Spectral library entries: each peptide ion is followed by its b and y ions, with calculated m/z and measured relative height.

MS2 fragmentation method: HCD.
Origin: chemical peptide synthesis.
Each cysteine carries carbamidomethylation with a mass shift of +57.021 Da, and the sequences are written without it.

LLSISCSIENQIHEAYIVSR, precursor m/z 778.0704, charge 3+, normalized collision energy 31
175.119[32] <y1>,
227.175[74] <b2>,
262.151[21] <y2>,
314.207[38] <b3>,
474.303[10] <y4>,
637.367[21] <y5>,
665.349[10] <y11++>,
708.404[32] <y6>,
729.870[32] <y12++>,
761.386[6] <b7>,
786.412[18] <y13++>,
829.928[40] <y14++>,
837.446[36] <y7>,
909.944[40] <y15++>,
953.460[100] <y16++>,
974.505[85] <y8>,
1010.002[23] <y17++>,
1053.518[75] <y18++>,
1087.589[31] <y9>,
1215.648[11] <y10>,
1329.691[21] <y11>,
1458.734[28] <y12>

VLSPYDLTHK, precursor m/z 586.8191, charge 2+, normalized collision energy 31
147.113[8] <y1>,
213.160[60] <b2>,
284.172[17] <y2>,
300.192[16] <b3>,
385.219[11] <y3>,
388.701[7] <y6++>,
437.227[71] <y7++>,
480.743[51] <y8++>,
498.303[14] <y4>,
537.285[3] <y9++>,
613.330[21] <y5>,
776.394[30] <y6>,
873.446[78] <y7>,
960.479[100] <y8>,
1073.563[10] <y9>

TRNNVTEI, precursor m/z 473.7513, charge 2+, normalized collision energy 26
132.102[41] <y1>,
243.625[2] <b4++>,
258.156[2] <b2>,
261.145[12] <y2>,
293.159[8] <b5++>,
343.683[16] <b6++>,
362.192[12] <y3>,
372.199[1] <b3>,
408.204[10] <b7++>,
486.242[20] <b4>,
585.310[67] <b5>,
686.358[69] <b6>,
815.401[100] <b7>

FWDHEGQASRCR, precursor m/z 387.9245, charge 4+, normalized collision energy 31
175.119[42] <y1>,
246.129[2] <y3++>,
289.645[4] <y4++>,
325.164[6] <y5++>,
334.155[2] <b2>,
335.150[11] <y2>,
358.145[3] <b5++>,
367.505[61] <y9+++>,
389.193[2] <y6++>,
405.848[31] <y10+++>,
417.704[78] <y7++>,
467.874[13] <y11+++>,
482.225[100] <y8++>,
550.754[77] <y9++>,
608.268[53] <y10++>,
777.378[2] <y6>,
834.400[2] <y7>

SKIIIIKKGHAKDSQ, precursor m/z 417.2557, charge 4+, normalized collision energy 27
147.076[37] <y1>,
216.134[69] <b2>,
221.655[1] <b4++>,
234.108[13] <y2>,
274.637[1] <y5++>,
278.197[1] <b5++>,
329.218[38] <b3>,
333.517[5] <y9+++>,
343.167[5] <y6++>,
349.135[2] <y3>,
371.212[19] <y10+++>,
371.678[5] <y7++>,
373.585[32] <b10+++>,
408.907[25] <y11+++>,
435.725[27] <y8++>,
439.962[3] <b12+++>,
442.302[82] <b4>,
446.602[28] <y12+++>,
462.834[2] <b8++>,
477.230[9] <y4>,
478.305[18] <b13+++>,
484.296[100] <y13+++>,
499.773[85] <y9++>,
507.315[34] <b14+++>,
526.995[18] <y14+++>,
548.267[22] <y5>,
555.386[38] <b5>,
556.315[78] <y10++>,
559.874[2] <b10++>,
612.857[96] <y11++>,
659.440[1] <b12++>,
668.471[3] <b6>,
669.399[22] <y12++>,
685.326[3] <y6>,
725.941[3] <y13++>,
742.348[10] <y7>,
870.443[9] <y8>,
998.538[2] <y9>

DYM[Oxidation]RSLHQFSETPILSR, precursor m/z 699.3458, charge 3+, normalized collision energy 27
175.119[11] <y1>,
262.151[4] <y2>,
293.190[9] <y5++>,
343.713[5] <y6++>,
375.235[9] <y3>,
460.208[34] <b7++>,
524.237[100] <b8++>,
585.372[61] <y5>,
589.314[4] <y10++>,
597.772[38] <b9++>,
641.288[20] <b10++>,
657.844[16] <y11++>,
686.420[24] <y6>,
705.809[21] <b11++>,
756.333[20] <b12++>,
782.350[19] <b6>,
815.462[23] <y7>,
861.401[10] <b14++>,
902.494[70] <y8>,
909.470[7] <y15++>,
917.943[5] <b15++>,
919.409[40] <b7>,
1049.563[75] <y9>,
1177.621[16] <y10>